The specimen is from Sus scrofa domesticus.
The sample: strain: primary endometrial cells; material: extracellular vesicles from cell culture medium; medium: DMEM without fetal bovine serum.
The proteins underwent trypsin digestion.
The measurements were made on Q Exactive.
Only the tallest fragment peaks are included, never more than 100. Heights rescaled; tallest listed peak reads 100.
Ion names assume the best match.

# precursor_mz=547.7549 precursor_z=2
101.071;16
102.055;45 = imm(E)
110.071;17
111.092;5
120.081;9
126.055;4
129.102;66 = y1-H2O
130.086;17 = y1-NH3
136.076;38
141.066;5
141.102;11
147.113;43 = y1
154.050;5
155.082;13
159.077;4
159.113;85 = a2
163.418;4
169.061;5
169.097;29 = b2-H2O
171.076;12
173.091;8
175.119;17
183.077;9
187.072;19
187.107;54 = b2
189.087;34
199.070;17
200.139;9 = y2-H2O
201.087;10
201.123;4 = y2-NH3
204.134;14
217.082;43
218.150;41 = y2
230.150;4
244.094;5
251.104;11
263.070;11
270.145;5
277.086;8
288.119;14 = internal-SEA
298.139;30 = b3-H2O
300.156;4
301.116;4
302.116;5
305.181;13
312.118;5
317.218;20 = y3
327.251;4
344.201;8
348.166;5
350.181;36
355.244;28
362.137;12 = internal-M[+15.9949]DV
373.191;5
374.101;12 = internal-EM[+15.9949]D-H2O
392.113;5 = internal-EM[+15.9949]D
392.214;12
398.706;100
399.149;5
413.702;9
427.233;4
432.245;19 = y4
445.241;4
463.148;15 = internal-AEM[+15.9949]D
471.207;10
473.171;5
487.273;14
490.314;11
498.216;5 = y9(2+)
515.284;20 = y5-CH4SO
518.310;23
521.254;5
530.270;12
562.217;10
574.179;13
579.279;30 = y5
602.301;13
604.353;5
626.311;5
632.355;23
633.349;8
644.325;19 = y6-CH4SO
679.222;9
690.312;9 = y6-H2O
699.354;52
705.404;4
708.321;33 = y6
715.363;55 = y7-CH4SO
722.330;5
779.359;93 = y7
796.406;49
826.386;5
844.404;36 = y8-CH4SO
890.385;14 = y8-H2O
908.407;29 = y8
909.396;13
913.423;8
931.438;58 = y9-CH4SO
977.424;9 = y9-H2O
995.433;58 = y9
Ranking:
1. VSEAEM[+15.9949]DVAK, almost certain
Elemental formula: C44H75N11O19S; Monoisotopic mass: 1093.4961 Da; Source protein: Cellular repressor of E1A stimulateds 1 (CREG1, A0A8D0MT82); Observed mass: 1093.495 Da; Residues whose order the peaks leave open: none
Probably co-isolated: RVVYNTQGSNESTGK/3 at m/z 547.27, with y2 = 204.134 | y3 = 305.181 | b3 = 355.244 | y4 = 392.214 | b4 = 518.310 | y5 = 521.254 | b5 = 632.355 | y7 = 722.330